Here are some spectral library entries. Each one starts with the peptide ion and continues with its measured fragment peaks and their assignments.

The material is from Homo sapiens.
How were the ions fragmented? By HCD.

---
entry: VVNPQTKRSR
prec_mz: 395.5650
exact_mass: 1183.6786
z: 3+
moz: [493.778,436.757,543.312,171.149,485.266,351.197,199.144,175.119,428.243,129.102,487.262,484.773,173.128,534.799,110.072,112.087,476.750,630.369,389.237,830.453,499.260,214.118,548.799,157.108,514.305,288.204,115.087,647.397,388.230,427.752,406.741,529.318,226.118,477.258,380.909,313.184,758.427,471.765,419.238,379.716,389.913,291.507,143.118,101.071,505.253,169.096,390.876,534.305,512.283,855.475,383.559,257.651,508.778,419.731,872.502,158.092,476.259,197.092]
y: [100,48,41,36,19,15,12,9,8,8,6,5,5,4,3,3,3,3,3,2,2,2,2,2,2,2,2,2,2,2,2,2,2,2,2,2,2,2,1,1,1,1,1,1,1,1,1,1,1,1,1,1,1,1,1,1,1,1]
label: ["y8++","y7++","y9++","a2","y8-NH3++",null,"b2","y1","y7-NH3++",null,null,"y8-H2O++",null,"y9-NH3++",null,"immonium R-NH3",null,"y5-NH3",null,null,null,"internal-VN",null,"y1-H2O","internal-QTKR",null,null,"y5","y6++","y7-H2O++",null,"y4-NH3","internal-PQ",null,null,"b3","y6-NH3",null,null,"y6-NH3++",null,"y7+++",null,"immonium Q",null,null,null,"y9-H2O++",null,"y7-NH3",null,null,null,null,"y7","y1-NH3",null,null]
Posterior probability: 0.99

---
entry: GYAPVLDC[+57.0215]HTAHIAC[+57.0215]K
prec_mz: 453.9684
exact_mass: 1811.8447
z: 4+
moz: [193.097,663.306,221.091,169.133,507.914,713.343,197.128,712.840,626.323,147.113,307.143,575.341,378.179,544.792,549.249,637.331,606.764,471.253,436.257,398.885,566.297,491.261,585.284,800.406,528.743,249.159,169.097,487.252,615.382,141.102,175.119,358.150,258.145,567.290,565.820,292.127,628.323,347.195,502.242,654.300,744.421,515.252,502.299,761.368,381.184,699.354,381.438,691.359,485.270,425.243,213.087,835.356,804.444,361.191,204.134,201.123,599.328,595.309,937.466,772.344,584.321,283.143,215.139,540.249]
y: [100,53,43,41,35,25,25,25,23,22,20,19,18,17,16,16,15,13,13,13,12,11,11,11,11,10,10,10,10,9,9,9,9,9,9,8,8,8,8,8,8,8,8,8,8,8,8,7,7,7,7,7,7,7,7,7,6,6,6,6,4,4,4,4]
label: ["a2","y11++","b2","internal-PV-CO","y13+++","y12++ isotope","internal-PV","y12++",null,"y1","y2",null,"y3",null,"y9++",null,"y10++",null,null,null,null,"y4",null,"y7",null,null,"internal-AP",null,null,"internal-AP-CO",null,null,null,null,null,"b3","y5",null,null,"y11-H2O++",null,null,null,"y13++","y13++++","y6","y13++++ isotope",null,null,null,null,null,null,null,null,null,null,null,"y8",null,null,null,null,"y9-H2O++"]
Posterior probability: 0.99